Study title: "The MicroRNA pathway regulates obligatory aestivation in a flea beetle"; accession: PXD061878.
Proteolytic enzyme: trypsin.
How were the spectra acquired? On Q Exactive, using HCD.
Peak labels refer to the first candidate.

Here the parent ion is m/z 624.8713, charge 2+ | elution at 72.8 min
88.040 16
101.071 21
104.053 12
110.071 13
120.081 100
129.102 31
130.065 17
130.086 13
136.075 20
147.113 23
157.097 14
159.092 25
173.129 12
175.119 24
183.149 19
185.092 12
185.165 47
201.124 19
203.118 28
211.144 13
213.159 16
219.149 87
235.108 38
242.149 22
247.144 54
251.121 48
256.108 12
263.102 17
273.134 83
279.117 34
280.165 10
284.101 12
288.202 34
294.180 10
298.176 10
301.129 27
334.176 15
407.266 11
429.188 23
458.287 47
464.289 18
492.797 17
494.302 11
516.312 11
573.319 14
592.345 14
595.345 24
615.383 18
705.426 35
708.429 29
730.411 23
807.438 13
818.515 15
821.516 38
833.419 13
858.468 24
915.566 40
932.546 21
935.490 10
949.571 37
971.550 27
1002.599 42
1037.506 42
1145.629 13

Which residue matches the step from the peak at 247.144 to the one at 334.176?
The separation is 87.032, consistent with serine (S) at residue mass 87.032.

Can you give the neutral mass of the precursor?
Mass (neutral) 1247.728 Da, computed as (m/z − 1.00728) × 2.

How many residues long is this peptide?
A total of 11 residues.

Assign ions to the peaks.
147.113 = y1 +K, 294.180 = y2 +F, 407.266 = y3 +L, 464.289 = y4 +G, 592.345 = y5 +Q, 705.426 = y6 +L, 818.515 = y7 +I, 915.566 = y8 +P, 458.287 = y8 2+, 1002.599 = y9 +S, 247.144 = b2 +VF, 334.176 = b3 +S, 129.102 = y1-H2O, 130.086 = y1-NH3, 492.797 = y9-H2O 2+, 219.149 = a2, 280.165 = SPI-H2O internal, 298.176 = SPI internal, 101.071 = imm. Q, 120.081 = imm. F

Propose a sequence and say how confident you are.
VFSPILQGLFK
Estimated confidence: secure
Also possible: none found
Likely co-fragmented peptide: NWQLITSFLK/2 at m/z 625.35, with 301.129 = b2, 429.188 = b3, 595.345 = y5, 708.429 = y6, 821.516 = y7, 949.571 = y8